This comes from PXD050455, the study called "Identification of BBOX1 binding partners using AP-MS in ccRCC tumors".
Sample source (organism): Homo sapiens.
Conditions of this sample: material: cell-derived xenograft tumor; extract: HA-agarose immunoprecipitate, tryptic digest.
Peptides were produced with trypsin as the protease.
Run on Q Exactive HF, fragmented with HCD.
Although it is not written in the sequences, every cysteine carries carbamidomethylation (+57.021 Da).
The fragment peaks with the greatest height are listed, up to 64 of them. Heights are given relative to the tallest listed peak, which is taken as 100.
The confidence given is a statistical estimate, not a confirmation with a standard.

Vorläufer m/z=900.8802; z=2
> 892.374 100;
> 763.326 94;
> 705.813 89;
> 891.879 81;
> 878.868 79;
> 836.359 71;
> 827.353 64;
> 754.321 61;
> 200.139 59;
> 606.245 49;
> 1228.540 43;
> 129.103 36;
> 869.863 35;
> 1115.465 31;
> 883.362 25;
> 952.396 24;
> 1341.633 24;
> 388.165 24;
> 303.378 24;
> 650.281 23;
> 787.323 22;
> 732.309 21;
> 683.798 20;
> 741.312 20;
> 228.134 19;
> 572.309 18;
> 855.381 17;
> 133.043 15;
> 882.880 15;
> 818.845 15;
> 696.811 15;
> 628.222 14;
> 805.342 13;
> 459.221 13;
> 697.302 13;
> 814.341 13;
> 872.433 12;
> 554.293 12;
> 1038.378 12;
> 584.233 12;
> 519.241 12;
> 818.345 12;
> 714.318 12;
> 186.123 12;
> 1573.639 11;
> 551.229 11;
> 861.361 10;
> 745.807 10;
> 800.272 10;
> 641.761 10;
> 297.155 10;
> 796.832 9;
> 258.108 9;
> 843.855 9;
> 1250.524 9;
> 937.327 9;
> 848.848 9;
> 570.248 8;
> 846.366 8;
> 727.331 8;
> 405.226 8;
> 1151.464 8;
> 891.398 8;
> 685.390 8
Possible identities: {"NICYVITHGDAKDQE with a calcium ion in place of two protons (+37.947 Da); the site is not settled": "90%"}
Protein's organism: Homo sapiens
Neutral mass: 1799.746 Da
Peaks accounted for: 519.24 y4, 800.27 y7, 937.33 y8, 1038.38 y9, 1151.46 y10, 1250.52 y11, 1573.64 y13, 787.32 y13²⁺, 843.86 y14²⁺, 228.13 b2, 388.17 b3, 551.23 b4, 606.25 b10²⁺, 641.76 b11²⁺, 705.81 b12²⁺, 763.33 b13²⁺, 827.35 b14²⁺, 258.11 y2-H2O, 696.81 b12-H2O²⁺, 697.30 b12-NH3²⁺, 754.32 b13-H2O²⁺, 818.35 b14-H2O²⁺, 818.85 b14-NH3²⁺, 200.14 a2, 891.88 precursor-H2O²⁺, 892.37 precursor-NH3²⁺, 133.04 immonium C(cam)